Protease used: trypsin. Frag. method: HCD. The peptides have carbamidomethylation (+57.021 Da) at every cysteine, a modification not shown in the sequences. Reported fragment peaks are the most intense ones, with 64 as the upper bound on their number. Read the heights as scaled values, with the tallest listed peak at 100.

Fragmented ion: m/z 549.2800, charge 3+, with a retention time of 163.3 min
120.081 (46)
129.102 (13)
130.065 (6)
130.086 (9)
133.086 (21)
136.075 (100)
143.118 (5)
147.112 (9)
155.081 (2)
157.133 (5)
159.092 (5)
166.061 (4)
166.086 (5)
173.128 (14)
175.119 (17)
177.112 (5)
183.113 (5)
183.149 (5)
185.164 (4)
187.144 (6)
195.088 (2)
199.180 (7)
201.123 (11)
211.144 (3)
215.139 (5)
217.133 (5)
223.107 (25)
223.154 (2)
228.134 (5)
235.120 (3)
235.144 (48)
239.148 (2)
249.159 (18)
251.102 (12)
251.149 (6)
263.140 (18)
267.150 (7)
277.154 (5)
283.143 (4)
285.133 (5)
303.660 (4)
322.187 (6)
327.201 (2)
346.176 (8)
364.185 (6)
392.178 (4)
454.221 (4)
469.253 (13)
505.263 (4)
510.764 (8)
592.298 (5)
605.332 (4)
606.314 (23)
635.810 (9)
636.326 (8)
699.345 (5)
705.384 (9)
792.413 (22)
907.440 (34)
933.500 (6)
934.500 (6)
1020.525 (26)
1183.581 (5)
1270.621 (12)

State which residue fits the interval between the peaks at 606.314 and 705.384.
The two peaks differ by 99.070; this matches valine (V), residue mass 99.068.

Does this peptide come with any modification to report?
None to report.

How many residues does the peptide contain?
13 residues long.

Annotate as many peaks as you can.
y1 +R (175.12); y2 +F (322.19); y3 +F (469.25); y4 +H (606.31); y4^2 (303.66); y5 +V (705.38); y6 +S (792.41); y7 +D (907.44); y7^2 (454.22); y8 +L (1020.53); y8^2 (510.76); y9 +Y (1183.58); y9^2 (592.30); y10 +S (1270.62); y10^2 (635.81); b2 +VY (263.14); a2 (235.14); int. IS-28 (173.13); int. IS-18 (183.11); int. IS (201.12); int. SY-28 (223.11); int. YI-28 (249.16); int. SY (251.10); int. YI (277.15); int. HF (285.13); int. YIS-18 (346.18); int. YIS (364.19); int. YLD (392.18); imm. F (120.08); imm. Y (136.08)

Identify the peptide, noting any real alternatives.
VYISYLDSVHFFR, 99%

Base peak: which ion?
The ion imm. Y accounts for m/z 136.075: the immonium ion of tyrosine.